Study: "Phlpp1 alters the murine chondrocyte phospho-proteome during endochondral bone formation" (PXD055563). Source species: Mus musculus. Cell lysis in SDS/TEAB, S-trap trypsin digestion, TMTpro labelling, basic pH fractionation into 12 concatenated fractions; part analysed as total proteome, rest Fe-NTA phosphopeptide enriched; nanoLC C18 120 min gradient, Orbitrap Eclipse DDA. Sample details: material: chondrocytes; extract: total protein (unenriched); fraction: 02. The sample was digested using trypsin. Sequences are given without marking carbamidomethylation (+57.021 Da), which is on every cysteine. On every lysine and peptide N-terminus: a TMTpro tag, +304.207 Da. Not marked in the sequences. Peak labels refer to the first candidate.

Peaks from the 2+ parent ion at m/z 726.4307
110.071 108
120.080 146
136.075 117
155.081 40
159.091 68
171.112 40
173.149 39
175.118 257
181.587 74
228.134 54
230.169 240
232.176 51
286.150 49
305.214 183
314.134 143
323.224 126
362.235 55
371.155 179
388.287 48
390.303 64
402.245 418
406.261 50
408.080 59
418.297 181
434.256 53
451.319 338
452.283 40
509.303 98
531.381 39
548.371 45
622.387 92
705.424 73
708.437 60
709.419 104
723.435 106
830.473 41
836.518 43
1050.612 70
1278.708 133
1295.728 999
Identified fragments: imm. F = 120.080; y1 = 175.118; y2-NH3 = 286.150; tag ion = 305.214; b1 = 362.235; y3 = 402.245; b2 = 509.303; b3 = 622.387; b4-H2O = 705.424; b4 = 723.435; y7 = 830.473; b5 = 836.518; b7 = 1050.612
Peptide call: GFITIVDVQR
Chance of being right: 0.99
Chemical formula: C60[13C]7H111N15[15N]2O18; Monoisotopic mass: 1450.8469 Da; Precursor mass error: -0.0 ppm; Cleavages seen: 7 of 9; Observed mass: 1450.847 Da; Stretches of unproven order: V6-D7, V8-Q9